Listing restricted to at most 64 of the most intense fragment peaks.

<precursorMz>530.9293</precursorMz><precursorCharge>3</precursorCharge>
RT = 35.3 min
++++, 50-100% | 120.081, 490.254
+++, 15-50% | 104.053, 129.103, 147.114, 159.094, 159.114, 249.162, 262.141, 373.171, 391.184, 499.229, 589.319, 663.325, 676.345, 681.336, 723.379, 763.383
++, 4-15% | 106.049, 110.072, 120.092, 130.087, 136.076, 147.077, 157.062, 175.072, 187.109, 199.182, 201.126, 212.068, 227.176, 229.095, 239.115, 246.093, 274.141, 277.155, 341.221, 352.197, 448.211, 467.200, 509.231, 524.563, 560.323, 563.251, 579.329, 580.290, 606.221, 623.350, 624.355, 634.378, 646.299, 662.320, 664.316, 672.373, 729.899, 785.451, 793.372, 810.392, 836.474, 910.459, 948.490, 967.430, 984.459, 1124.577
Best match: NNTHLTFSSVVEDK - confident
Formula: C68H107N19O25
Monoisotopic mass: 1589.7686 Da
Precursor mass error: -1.6 ppm
Measured neutral mass: 1589.766 Da
Residues whose order the peaks leave open: T3-H4
Peak labels:
147.114: y1
262.141: y2
391.184: y3
490.254: y4
589.319: y5
676.345: y6
763.383: y7
910.459: y8
1124.577: y10
229.095: b2
467.200: b4
580.290: b5
681.336: b6
129.103: y1-H2O
130.087: y1-NH3
373.171: y3-H2O
212.068: b2-NH3
563.251: b5-NH3
663.325: b6-H2O
664.316: b6-NH3
810.392: b7-H2O
984.459: b9-H2O
147.077: internal-SS-CO
157.062: internal-SS-H2O
159.114: internal-SV-CO
175.072: internal-SS
187.109: internal-SV
239.115: internal-TH
274.141: internal-SSV
352.197: internal-THL
110.072: Imm-H
120.081: Imm-F

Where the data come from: In terms of species, the sample is from Saccharomyces cerevisiae. Sample details: material: mitochondria; method: Orbitrap Exploris 480, DDA positive mode. Digestion was done with trypsin.